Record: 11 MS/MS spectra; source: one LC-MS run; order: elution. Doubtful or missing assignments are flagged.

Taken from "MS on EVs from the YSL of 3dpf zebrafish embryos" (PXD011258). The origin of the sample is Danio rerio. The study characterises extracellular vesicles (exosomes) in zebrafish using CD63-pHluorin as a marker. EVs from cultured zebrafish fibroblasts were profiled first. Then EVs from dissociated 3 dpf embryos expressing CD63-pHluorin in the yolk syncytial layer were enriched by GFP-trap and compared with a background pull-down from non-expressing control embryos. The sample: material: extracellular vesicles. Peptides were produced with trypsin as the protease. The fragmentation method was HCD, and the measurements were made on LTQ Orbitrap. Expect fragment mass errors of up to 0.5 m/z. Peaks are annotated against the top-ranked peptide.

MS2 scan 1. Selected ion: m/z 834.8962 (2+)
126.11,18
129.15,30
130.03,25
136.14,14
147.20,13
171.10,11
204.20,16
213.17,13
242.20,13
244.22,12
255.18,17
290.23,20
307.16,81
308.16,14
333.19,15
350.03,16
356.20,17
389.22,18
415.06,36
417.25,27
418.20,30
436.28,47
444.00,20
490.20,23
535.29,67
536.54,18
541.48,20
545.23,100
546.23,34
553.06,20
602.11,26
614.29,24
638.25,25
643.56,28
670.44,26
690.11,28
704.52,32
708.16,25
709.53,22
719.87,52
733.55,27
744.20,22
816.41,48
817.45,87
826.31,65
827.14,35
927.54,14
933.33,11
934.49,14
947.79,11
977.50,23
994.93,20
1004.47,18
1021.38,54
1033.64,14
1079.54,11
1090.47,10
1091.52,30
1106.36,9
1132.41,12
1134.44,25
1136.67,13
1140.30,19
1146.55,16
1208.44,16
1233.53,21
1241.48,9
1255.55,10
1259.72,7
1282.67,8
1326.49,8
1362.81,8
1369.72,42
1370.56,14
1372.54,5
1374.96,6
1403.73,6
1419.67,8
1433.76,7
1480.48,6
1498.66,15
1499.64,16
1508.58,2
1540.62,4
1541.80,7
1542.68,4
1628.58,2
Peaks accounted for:
- y1, 147.20
- y2, 307.16
- y3, 436.28
- y4, 535.29
- y8, 977.50
- y9, 1091.52
- y11, 1369.72
- y12, 1498.66
- b1, 171.10
- b3, 415.06
- b8, 1021.38
- b9, 1134.44
- b10, 1233.53
- b11, 1362.81
- y1-H2O, 129.15
- y3-H2O, 418.20
- y12-H2O, 1480.48
- b8-NH3, 1004.47
- p-H2O++, 826.31
- imm Y, 136.14
- y11 isotope, 1370.56
- y12 isotope, 1499.64
Putative peptide: [Acetyl]-KEDYNSELIVEC[Carbamidomethyl]K
Probability correct: 85%
Other contenders: K[Acetyl]EDYNSELIVEC[Carbamidomethyl]K, probability 5%
PTMs: acetylation on the N-terminus and carbamidomethylation on C12 | Error: +3.9 ppm | Protein's organism: Danio rerio | Observed mass: 1667.778 Da | Order taken from the database: S6-L8

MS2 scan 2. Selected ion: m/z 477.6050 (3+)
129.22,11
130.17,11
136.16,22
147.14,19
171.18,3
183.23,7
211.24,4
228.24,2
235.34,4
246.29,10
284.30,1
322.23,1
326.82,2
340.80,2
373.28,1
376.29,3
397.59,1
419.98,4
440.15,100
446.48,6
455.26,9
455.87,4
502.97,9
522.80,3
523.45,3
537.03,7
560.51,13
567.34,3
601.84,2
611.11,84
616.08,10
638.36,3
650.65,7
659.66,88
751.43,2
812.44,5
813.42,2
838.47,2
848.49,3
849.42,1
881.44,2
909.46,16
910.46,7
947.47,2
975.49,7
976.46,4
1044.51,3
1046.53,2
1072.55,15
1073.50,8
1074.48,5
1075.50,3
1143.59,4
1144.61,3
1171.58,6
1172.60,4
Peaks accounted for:
- y1, 147.14
- y2, 246.29
- y5, 567.34
- y6, 638.36
- y7, 751.43
- y7++, 376.29
- y8, 848.49
- y10++, 560.51
- y11++, 611.11
- y12++, 659.66
- y12+++, 440.15
- b2, 211.24
- b6++, 340.80
- y1-H2O, 129.22
- y1-NH3, 130.17
- y11-H2O++, 601.84
- a2, 183.23
- y9++ or b10-H2O++, 502.97
- imm Y, 136.16
- y8 isotope, 849.42
Putative peptide: LPTDRPLASAYVK
Probability correct: 99%
PTMs: none | Error: +0.2 ppm | Protein's organism: Danio rerio | Observed mass: 1429.793 Da | Order taken from the database: D4-R5, S9-Y11

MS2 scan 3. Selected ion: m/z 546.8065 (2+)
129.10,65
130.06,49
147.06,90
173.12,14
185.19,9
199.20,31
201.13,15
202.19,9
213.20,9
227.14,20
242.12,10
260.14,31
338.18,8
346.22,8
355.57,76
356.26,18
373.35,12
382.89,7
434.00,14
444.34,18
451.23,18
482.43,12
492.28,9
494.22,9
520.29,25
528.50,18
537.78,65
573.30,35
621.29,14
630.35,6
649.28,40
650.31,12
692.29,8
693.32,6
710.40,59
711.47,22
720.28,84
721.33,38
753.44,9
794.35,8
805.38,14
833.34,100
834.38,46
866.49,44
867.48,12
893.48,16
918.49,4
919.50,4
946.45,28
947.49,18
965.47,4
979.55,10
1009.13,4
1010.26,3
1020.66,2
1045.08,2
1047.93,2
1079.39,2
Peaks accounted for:
- y1, 147.06
- y2, 260.14
- y3, 373.35
- y4, 444.34
- y6, 710.40
- y6++, 355.57
- b1, 173.12
- b5, 649.28
- b6, 720.28
- b7, 833.34
- b8, 946.45
- y1-H2O, 129.10
- y2-H2O, 242.12
- y3-NH3, 356.26
- b4-H2O, 494.22
- a5, 621.29
- a7, 805.38
- a8, 918.49
- p-H2O++, 537.78
- b5 isotope, 650.31
- y6 isotope, 711.47
- b6 isotope, 721.33
- b7 isotope, 834.38
- b8 isotope, 947.49
Putative peptide: [Carbamidomethyl]-DIPEHALLK
Probability correct: 75%
Other contenders: D[Carbamidomethyl]IPEHALLK, probability 10%; another sequence or form, probability 15%
Protein's organism: Danio rerio | Observed mass: 1091.598 Da

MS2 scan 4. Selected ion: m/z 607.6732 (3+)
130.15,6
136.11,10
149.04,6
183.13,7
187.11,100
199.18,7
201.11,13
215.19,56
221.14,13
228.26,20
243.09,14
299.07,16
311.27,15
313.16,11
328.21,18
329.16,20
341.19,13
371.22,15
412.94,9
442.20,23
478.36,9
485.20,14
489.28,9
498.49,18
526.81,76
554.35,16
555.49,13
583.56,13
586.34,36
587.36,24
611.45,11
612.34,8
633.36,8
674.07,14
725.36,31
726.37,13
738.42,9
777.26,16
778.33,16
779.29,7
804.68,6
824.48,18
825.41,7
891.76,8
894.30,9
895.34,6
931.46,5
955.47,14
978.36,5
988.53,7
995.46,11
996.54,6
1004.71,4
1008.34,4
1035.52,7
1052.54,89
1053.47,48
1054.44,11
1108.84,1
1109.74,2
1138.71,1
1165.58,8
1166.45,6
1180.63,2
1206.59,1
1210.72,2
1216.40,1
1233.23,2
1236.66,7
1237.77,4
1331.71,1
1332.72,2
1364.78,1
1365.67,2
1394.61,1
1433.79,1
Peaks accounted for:
- y4, 554.35
- y5, 611.45
- y6, 725.36
- y7, 824.48
- y8, 955.47
- y8++, 478.36
- y9, 1052.54
- y9++, 526.81
- y10, 1165.58
- y10++, 583.56
- y11, 1236.66
- b2, 215.19
- b3, 328.21
- b11, 1210.72
- y9-NH3, 1035.52
- y13-H2O++, 738.42
- a2, 187.11
- y7++ or y11+++, 412.94
- b13-H2O++ or y12-H2O++, 674.07
- y6 isotope, 726.37
- y7 isotope, 825.41
- y9 isotope, 1053.47
- y10 isotope, 1166.45
- y11 isotope, 1237.77
Putative peptide: TIIEQALPMVNGPK[Carbamidomethyl]PR
Probability correct: 35%
Other contenders: another sequence or form, probability 65%
Observed mass: 1819.998 Da

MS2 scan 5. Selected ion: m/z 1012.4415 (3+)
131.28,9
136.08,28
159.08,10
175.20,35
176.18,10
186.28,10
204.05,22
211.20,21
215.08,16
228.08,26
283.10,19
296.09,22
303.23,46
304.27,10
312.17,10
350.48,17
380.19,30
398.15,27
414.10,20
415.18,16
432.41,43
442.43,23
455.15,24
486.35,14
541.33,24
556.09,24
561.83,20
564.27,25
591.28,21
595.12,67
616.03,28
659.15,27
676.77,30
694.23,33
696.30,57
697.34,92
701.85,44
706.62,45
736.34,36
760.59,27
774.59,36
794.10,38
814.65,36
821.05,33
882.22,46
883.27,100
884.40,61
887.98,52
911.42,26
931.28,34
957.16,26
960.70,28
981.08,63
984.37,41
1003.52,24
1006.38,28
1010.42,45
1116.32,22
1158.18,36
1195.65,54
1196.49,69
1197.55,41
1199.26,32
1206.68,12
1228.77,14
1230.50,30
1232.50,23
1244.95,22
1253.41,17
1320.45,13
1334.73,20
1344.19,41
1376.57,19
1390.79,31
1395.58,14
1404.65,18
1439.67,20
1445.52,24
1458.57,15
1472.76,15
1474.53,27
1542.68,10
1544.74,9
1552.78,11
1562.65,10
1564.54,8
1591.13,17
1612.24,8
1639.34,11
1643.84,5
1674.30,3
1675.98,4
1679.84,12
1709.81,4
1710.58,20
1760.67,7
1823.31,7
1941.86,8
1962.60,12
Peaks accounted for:
- y1, 175.20
- y2, 303.23
- y3, 432.41
- y4, 595.12
- y5, 696.30
- y6, 882.22
- y7, 1010.42
- y11, 1445.52
- y20++, 1253.41
- b2, 228.08
- b3, 414.10
- b9, 1116.32
- y12-H2O, 1542.68
- b8-H2O, 984.37
- b17-H2O++, 1003.52
- y9 or y19++, 1195.65
- imm Y, 136.08
- imm W, 159.08
Putative peptide: LNWDDRAMNDLEDSYGQQWTYEQR with an M+2 precursor
Probability correct: 95%
PTMs: none | Protein's organism: Danio rerio | Observed mass: 3034.303 Da (M+2 peak) | Order taken from the database: L1-N2, D5-N9, D10-D13, S14-Q17

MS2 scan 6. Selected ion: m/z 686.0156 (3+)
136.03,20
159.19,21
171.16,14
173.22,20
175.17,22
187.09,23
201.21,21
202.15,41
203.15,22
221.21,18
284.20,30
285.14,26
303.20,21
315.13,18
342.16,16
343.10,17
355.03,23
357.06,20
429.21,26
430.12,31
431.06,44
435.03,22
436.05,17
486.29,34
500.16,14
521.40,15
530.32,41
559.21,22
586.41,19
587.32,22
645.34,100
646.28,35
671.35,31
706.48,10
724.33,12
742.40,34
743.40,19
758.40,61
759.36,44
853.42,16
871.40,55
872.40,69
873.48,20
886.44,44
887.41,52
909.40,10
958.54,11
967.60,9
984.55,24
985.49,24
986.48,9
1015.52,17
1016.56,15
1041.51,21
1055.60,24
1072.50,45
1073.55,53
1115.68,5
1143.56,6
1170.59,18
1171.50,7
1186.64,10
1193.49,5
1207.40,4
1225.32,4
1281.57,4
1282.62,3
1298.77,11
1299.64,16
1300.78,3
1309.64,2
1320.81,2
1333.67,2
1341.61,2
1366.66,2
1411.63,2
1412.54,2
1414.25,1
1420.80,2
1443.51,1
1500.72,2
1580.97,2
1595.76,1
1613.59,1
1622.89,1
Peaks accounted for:
- y1, 175.17
- y2, 303.20
- y4, 530.32
- y5, 645.34
- y6, 758.40
- y7, 886.44
- y8, 1015.52
- y9, 1072.50
- b1, 171.16
- b6, 671.35
- b7, 742.40
- b8, 871.40
- b9, 984.55
- b10, 1041.51
- b10++, 521.40
- b11, 1170.59
- b12, 1298.77
- b13, 1411.63
- b13++, 706.48
- b7-H2O, 724.33
- b8-H2O, 853.42
- b12-NH3, 1281.57
- a3, 342.16
- y5 isotope, 646.28
- b7 isotope, 743.40
- b11 isotope, 1171.50
- b12-NH3 isotope, 1282.62
- b13 isotope, 1412.54
Putative peptide: [Acetyl]-KQADSVAELGEQIDNLQR
Probability correct: 55%
Other contenders: another sequence or form, probability 45%
Observed mass: 2055.025 Da

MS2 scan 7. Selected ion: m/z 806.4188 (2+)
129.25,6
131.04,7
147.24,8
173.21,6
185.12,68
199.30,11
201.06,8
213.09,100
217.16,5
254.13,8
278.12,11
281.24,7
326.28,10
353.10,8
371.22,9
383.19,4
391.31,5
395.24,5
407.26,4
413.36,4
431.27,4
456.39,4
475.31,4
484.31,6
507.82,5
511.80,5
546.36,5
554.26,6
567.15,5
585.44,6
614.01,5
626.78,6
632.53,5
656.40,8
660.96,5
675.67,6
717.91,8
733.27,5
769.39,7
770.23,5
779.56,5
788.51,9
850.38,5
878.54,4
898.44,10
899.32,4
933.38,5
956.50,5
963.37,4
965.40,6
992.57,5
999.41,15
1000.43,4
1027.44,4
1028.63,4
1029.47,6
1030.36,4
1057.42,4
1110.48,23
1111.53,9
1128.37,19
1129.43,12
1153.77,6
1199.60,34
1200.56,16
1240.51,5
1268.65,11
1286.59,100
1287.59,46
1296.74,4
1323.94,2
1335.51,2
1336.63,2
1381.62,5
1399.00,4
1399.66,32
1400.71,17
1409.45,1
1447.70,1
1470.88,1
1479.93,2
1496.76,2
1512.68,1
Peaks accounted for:
- y1, 147.24
- y2, 278.12
- y3, 391.31
- y4, 554.26
- y6, 769.39
- y7, 898.44
- y8, 1027.44
- y9, 1128.37
- y10, 1199.60
- y11, 1286.59
- y12, 1399.66
- b2, 213.09
- b3, 326.28
- b4, 413.36
- b5, 484.31
- b6, 585.44
- y9-H2O, 1110.48
- y11-H2O, 1268.65
- y12-H2O, 1381.62
- b4-H2O, 395.24
- b13-H2O, 1447.70
- a2, 185.12
- a5, 456.39
- y7 isotope, 899.32
- y9 isotope, 1129.43
- y10 isotope, 1200.56
- y11 isotope, 1287.59
- y12 isotope, 1400.71
Putative peptide: VLISATT[Formyl]ENTYLMK
Probability correct: 65%
Other contenders: VLISAT[Formyl]TENTYLMK, probability 25%
Observed mass: 1610.823 Da

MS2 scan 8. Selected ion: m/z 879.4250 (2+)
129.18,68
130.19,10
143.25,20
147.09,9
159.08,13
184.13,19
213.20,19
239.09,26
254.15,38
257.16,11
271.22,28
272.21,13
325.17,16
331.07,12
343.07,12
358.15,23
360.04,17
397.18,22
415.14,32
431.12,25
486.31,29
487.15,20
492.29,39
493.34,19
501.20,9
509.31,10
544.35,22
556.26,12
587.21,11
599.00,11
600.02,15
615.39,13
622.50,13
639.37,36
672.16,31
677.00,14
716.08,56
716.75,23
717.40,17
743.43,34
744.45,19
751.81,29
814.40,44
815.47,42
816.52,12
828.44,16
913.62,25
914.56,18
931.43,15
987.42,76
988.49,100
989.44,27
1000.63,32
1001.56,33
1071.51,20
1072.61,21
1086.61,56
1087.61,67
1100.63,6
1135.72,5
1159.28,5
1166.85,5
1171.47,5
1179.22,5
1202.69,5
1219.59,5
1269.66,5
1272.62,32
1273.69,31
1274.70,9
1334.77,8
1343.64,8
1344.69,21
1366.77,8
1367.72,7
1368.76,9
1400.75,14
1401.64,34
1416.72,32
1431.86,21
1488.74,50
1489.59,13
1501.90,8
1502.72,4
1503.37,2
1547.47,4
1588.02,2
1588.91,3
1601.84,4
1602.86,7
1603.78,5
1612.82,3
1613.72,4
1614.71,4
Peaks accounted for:
- y4, 492.29
- y5, 639.37
- y8, 987.42
- y9, 1086.61
- y10, 1272.62
- y11, 1343.64
- y12, 1400.75
- y14, 1601.84
- b2, 271.22
- b3, 358.15
- b4, 415.14
- b5, 486.31
- b8, 828.44
- b2-NH3, 254.15
- b4-H2O, 397.18
- a1, 129.18
- y11++ or b6, 672.16
- imm W, 159.08
- y10 isotope, 1273.69
Putative peptide: [Carbamidomethyl]-VNSGAWVGYQFPGYR
Probability correct: 85%
Other contenders: another sequence or form, probability 15%
PTMs: carbamidomethylation on the N-terminus | Error: +1.9 ppm | Observed mass: 1756.835 Da | Order taken from the database: Y9-Q10, P12-R15

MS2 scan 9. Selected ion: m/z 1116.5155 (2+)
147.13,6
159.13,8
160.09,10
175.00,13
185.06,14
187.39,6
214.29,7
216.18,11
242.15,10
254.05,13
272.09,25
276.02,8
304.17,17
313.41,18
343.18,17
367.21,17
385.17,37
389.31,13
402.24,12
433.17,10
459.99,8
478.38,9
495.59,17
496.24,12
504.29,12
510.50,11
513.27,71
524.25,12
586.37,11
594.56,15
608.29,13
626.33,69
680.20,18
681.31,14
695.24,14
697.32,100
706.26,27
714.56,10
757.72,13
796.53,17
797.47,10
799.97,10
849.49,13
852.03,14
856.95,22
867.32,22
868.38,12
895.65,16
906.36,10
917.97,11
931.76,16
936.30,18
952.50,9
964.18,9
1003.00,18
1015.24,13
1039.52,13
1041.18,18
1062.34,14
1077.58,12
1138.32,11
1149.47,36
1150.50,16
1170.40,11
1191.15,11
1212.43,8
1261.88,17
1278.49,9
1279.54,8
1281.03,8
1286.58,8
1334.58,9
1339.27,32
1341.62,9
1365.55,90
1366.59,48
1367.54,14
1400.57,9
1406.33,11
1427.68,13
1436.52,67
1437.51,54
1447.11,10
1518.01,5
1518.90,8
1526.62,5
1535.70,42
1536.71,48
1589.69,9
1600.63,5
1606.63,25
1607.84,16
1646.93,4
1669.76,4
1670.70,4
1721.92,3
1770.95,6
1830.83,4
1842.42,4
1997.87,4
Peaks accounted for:
- y1, 175.00
- y2, 304.17
- y3, 433.17
- y4, 504.29
- y6, 706.26
- y9, 1062.34
- y10, 1149.47
- y11, 1278.49
- y12, 1365.55
- y13, 1436.52
- y14, 1535.70
- y15, 1606.63
- b2, 272.09
- b3, 385.17
- b4, 513.27
- b5, 626.33
- b6, 697.32
- b7, 796.53
- b8, 867.32
- b11, 1170.40
- b14, 1526.62
- y15-NH3, 1589.69
- y17-NH3, 1830.83
- b2-H2O, 254.05
- b3-H2O, 367.21
- b4-NH3, 496.24
- b5-H2O, 608.29
- b6-NH3, 680.20
- b8-H2O, 849.49
- b7 isotope, 797.47
- b8 isotope, 868.38
- y10 isotope, 1150.50
- y11 isotope, 1279.54
- y12 isotope, 1366.59
- y13 isotope, 1437.51
- y14 isotope, 1536.71
Putative peptide: [Acetyl]-NDLQLAVASESENLSDAEER
Probability correct: 75%
Other contenders: another sequence or form, probability 25%
Observed mass: 2231.016 Da

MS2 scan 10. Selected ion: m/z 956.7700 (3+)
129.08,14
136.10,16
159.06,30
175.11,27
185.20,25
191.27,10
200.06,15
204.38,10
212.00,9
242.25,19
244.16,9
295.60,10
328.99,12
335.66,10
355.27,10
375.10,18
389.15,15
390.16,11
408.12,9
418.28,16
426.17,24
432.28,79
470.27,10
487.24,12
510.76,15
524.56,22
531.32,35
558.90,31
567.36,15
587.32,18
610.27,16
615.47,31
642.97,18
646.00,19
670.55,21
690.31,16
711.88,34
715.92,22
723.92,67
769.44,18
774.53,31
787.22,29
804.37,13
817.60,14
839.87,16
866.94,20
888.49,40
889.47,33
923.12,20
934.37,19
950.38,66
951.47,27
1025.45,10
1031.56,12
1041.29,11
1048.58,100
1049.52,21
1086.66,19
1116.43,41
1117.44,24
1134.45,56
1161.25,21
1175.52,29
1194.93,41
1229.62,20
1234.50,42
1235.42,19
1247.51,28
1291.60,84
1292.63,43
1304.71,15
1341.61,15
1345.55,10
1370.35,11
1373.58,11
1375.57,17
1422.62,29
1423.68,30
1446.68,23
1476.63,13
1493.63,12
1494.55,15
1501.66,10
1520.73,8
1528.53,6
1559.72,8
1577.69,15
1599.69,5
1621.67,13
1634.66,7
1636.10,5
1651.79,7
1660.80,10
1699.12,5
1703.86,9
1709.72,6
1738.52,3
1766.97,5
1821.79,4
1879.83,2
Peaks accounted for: none
Putative peptide: none found
Observed mass: 2867.288 Da

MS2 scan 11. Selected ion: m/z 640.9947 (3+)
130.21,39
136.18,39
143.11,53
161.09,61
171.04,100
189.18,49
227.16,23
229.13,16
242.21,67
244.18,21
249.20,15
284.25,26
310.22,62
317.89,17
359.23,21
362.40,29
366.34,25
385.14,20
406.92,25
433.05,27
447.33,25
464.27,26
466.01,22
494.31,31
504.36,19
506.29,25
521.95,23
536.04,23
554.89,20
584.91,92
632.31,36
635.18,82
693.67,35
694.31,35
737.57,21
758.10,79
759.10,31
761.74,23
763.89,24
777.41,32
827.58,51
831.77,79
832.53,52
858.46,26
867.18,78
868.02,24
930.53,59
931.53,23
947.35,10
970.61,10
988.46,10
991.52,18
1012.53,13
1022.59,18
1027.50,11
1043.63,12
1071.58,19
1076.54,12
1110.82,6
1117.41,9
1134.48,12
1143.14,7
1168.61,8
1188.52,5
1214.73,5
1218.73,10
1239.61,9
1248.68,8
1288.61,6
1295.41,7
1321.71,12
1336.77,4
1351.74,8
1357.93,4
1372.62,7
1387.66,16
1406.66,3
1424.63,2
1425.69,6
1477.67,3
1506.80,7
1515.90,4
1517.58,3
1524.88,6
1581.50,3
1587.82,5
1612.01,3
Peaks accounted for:
- y2, 310.22
- y4, 494.31
- y6, 694.31
- y8, 930.53
- y8++, 466.01
- y9, 1043.63
- y12++, 693.67
- y13++, 758.10
- y14++, 831.77
- y14+++, 554.89
- y15++, 867.18
- b2, 189.18
- b9, 991.52
- b15, 1612.01
- b2-H2O, 171.04
- b3-H2O, 242.21
- b6-H2O, 632.31
- a2, 161.09
- p-H2O+++, 635.18
- imm Y, 136.18
- y8 isotope, 931.53
Putative peptide: STAFQDN[Deamidated]LIHVAELAYK
Probability correct: 50%
Other contenders: STAFQ[Deamidated]DNLIHVAELAYK, probability 45%
Protein's organism: Danio rerio | Observed mass: 1919.962 Da